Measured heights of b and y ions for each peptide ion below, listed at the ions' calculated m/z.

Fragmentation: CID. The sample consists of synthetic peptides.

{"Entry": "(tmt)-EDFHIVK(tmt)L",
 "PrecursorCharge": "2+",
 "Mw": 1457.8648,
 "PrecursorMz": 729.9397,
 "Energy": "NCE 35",
 "masses": [359.213, 379.687, 436.229, 474.240, 485.763, 489.360, 550.837, 588.428, 621.308, 664.392, 701.512, 758.367, 838.571, 871.451, 970.520, 985.640, 1100.667],
 "heights": [13, 1, 1, 89, 3, 37, 1, 55, 24, 100, 33, 41, 28, 37, 27, 62, 13],
 "annotation": ["b1", "b4++", "b5++", "b2", "b6++", "y2", "y7++", "y3", "b3", "b7++", "y4", "b4", "y5", "b5", "b6", "y6", "y7"]}

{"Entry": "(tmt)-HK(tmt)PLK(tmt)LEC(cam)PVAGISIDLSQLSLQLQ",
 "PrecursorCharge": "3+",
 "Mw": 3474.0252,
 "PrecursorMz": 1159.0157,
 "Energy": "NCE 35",
 "masses": [388.219, 588.335, 646.445, 702.987, 724.487, 767.508, 847.523, 896.050, 916.510, 934.624, 945.584, 981.102, 1009.613, 1029.594, 1066.155, 1144.621, 1166.213, 1223.727, 1257.705, 1280.269, 1323.785, 1327.754, 1344.737, 1376.280, 1387.814, 1404.966, 1444.356, 1487.872, 1514.842, 1534.008, 1544.414, 1585.880, 1608.443, 1664.985],
 "heights": [3, 3, 5, 5, 5, 8, 8, 5, 10, 5, 26, 28, 13, 15, 74, 3, 13, 77, 3, 69, 8, 3, 8, 5, 44, 5, 100, 23, 3, 3, 72, 5, 51, 10],
 "annotation": ["y3", "y5", "b5++", "b6++", "b2", "b7++", "b8++", "b9++", "y8", "b4", "b10++", "b11++", "b12++", "y9", "b13++", "y10", "b15++", "b16++", "y11", "b17++", "b18++", "y22++", "y12", "y23++", "b19++", "b6", "b20++", "b21++", "y14", "b7", "b22++", "y15", "b23++", "b24++"]}

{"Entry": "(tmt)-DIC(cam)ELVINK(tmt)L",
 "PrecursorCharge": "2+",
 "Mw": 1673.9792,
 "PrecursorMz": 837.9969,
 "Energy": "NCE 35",
 "masses": [345.197, 458.281, 489.360, 603.403, 609.360, 618.312, 665.902, 716.487, 747.354, 772.450, 815.555, 860.439, 928.639, 959.507, 1057.682, 1072.591, 1186.634, 1217.713, 1330.797],
 "heights": [29, 15, 12, 45, 2, 12, 5, 52, 43, 100, 47, 36, 25, 51, 14, 28, 11, 28, 17],
 "annotation": ["b1", "b2", "y2", "y3", "y8++", "b3", "y9++", "y4", "b4", "b9++", "y5", "b5", "y6", "b6", "y7", "b7", "b8", "y8", "y9"]}

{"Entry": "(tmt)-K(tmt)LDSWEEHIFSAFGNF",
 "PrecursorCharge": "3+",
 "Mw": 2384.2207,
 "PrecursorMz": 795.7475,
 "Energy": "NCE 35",
 "masses": [280.129, 337.151, 408.273, 484.219, 555.256, 609.350, 642.288, 673.871, 742.336, 785.852, 798.943, 815.539, 843.365, 872.477, 899.907, 902.441, 915.993, 951.512, 1025.046, 1039.500, 1053.557, 1110.578, 1346.736, 1570.696],
 "heights": [2, 4, 20, 11, 4, 13, 7, 46, 100, 2, 17, 9, 2, 61, 2, 9, 20, 35, 28, 7, 20, 17, 4, 2],
 "annotation": ["y2", "y3", "b3++", "y4", "y5", "b6++", "y6", "b7++", "y12++", "y13++", "b9++", "b3", "y14++", "b10++", "y15++", "y8", "b11++", "b12++", "b13++", "y9", "b14++", "b15++", "b7", "y13"]}

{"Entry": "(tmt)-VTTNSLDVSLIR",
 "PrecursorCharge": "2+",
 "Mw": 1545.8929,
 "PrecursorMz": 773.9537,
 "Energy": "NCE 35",
 "masses": [288.203, 329.239, 401.287, 430.286, 488.319, 531.334, 587.388, 609.838, 645.377, 702.414, 732.409, 815.499, 845.493, 902.531, 960.520, 1016.573, 1059.588, 1117.621, 1146.620, 1218.669, 1259.704, 1372.788],
 "heights": [1, 11, 2, 5, 2, 7, 100, 2, 6, 5, 12, 4, 12, 5, 86, 9, 8, 8, 9, 32, 7, 9],
 "annotation": ["y2", "b1", "y3", "b2", "y4", "b3", "y5", "y11++", "b4", "y6", "b5", "y7", "b6", "y8", "b7", "y9", "b8", "y10", "b9", "y11", "b10", "b11"]}

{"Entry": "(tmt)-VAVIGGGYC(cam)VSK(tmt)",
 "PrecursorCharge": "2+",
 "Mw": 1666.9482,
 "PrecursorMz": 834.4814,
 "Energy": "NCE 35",
 "masses": [329.239, 376.276, 400.276, 463.308, 471.749, 499.344, 500.260, 562.376, 585.313, 612.428, 669.450, 670.366, 722.407, 726.471, 783.493, 885.470, 942.492, 946.556, 999.513, 1056.535, 1106.587, 1169.619, 1205.655, 1268.687, 1292.687, 1339.724],
 "heights": [26, 9, 51, 20, 12, 79, 9, 9, 2, 49, 20, 4, 15, 10, 9, 8, 13, 9, 27, 100, 9, 69, 9, 24, 7, 37],
 "annotation": ["b1", "y1", "b2", "y2", "y6++", "b3", "y7++", "y3", "y9++", "b4", "b5", "y11++", "y4", "b6", "b7", "y5", "y6", "b8", "y7", "y8", "b9", "y9", "b10", "y10", "b11", "y11"]}

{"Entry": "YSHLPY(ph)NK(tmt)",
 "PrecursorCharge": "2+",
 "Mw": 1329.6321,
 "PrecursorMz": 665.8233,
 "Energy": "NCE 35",
 "masses": [251.103, 376.276, 388.162, 415.704, 472.246, 490.319, 501.246, 540.776, 584.292, 598.298, 733.348, 830.401, 841.328, 943.485, 955.371],
 "heights": [9, 9, 20, 2, 9, 2, 44, 25, 6, 3, 2, 100, 1, 16, 4],
 "annotation": ["b2", "y1", "b3", "y4++", "y5++", "y2", "b4", "y6++", "y7++", "b5", "y3", "y4", "b6", "y5", "b7"]}